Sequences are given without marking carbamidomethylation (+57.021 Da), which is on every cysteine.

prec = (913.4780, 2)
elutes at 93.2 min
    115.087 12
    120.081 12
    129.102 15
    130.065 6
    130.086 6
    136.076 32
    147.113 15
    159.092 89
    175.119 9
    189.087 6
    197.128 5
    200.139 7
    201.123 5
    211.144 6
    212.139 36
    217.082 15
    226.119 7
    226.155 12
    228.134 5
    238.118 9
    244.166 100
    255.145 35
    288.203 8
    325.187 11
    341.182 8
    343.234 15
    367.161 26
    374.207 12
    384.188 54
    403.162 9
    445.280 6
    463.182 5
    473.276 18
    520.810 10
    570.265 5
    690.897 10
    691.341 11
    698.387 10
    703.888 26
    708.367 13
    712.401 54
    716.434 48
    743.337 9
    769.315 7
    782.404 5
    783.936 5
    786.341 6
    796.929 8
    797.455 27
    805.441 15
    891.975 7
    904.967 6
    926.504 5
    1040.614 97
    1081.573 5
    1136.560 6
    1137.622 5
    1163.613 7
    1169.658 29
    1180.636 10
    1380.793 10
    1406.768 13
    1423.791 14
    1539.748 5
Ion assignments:
147.113 y1
244.166 y2
343.234 y3
716.434 y6
1040.614 y9
520.810 y9^2
1169.658 y10
1423.791 y12
712.401 y12^2
805.441 y13^2
217.082 b2
403.162 b3
786.341 b6
129.102 y1-18
130.086 y1-17
226.155 y2-18
1406.768 y12-17
703.888 y12-17^2
796.929 y13-17^2
769.315 b6-17
189.087 a2
904.967 p-17^2
197.128 internal VP
200.139 internal QV-28
211.144 internal PL
226.119 internal PQ
228.134 internal QV
255.145 internal PR(+0.98)
325.187 internal PQV
374.207 internal PLY
384.188 internal PR(+0.98)E
473.276 internal VPLY
570.265 internal EWPR(+0.98)
698.387 internal PQVPLY
708.367 internal PR(+0.98)EPQV
136.076 imm(Y)
159.092 imm(W)
Plausible peptides: {"SEWPR(+0.98)EPQVPLYVPK": "near certain"}
PTMs: citrullination on R5; Molecular formula: C86H128N20O24; Calculated monoisotopic mass: 1824.9410 Da; Explained intensity: 75%; Bond coverage: 8 of 14; Source protein: Epidermal growth factor receptor kinase substrate 8-like protein 2 (EPS8L2, Q9H6S3); Taxon: Homo sapiens

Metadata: In terms of species, the sample is from Homo sapiens. Sample details: material: saliva; clinical group: healthy; fraction: 8. Cleavage enzyme: trypsin. The technique used to fragment the peptides was HCD.